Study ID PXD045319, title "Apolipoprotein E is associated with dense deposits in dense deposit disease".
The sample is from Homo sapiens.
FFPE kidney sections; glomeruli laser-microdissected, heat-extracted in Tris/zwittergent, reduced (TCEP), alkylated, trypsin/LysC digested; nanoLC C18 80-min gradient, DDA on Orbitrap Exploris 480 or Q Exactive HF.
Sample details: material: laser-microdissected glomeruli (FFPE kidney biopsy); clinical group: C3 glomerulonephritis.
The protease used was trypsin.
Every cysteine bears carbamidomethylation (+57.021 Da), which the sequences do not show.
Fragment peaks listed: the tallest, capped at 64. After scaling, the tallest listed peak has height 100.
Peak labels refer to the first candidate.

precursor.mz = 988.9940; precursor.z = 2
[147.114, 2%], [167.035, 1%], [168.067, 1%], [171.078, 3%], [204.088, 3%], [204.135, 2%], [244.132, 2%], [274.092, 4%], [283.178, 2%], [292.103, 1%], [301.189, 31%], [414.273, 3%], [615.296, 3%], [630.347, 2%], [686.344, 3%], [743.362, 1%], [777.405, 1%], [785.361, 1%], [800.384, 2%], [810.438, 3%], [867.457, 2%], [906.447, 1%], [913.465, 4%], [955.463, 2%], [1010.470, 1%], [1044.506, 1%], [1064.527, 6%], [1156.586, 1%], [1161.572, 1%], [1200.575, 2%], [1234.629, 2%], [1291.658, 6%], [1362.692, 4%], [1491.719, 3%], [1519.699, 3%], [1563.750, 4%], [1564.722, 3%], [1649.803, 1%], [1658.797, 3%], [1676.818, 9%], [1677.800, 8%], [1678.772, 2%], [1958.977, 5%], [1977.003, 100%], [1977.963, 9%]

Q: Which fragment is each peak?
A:
147.114  y1 +K
204.135  y2 +G
301.189  y3 +P
414.273  y4 +L
630.347  y6 +SE
777.405  y7 +F
906.447  y8 +E
1064.527  y10 +GT
1234.629  y12 +GL
1291.658  y13 +G
1362.692  y14 +A
1491.719  y15 +E
244.132  b2 +KD
615.296  b5 +LEE
686.344  b6 +A
743.362  b7 +G
800.384  b8 +G
913.465  b9 +L
1200.575  b12 +GTE
1676.818  b16
283.178  y3-H2O
1658.797  b16-H2O

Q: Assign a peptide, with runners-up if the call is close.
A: KDLEEAGGLGTEFSELPGK - near certain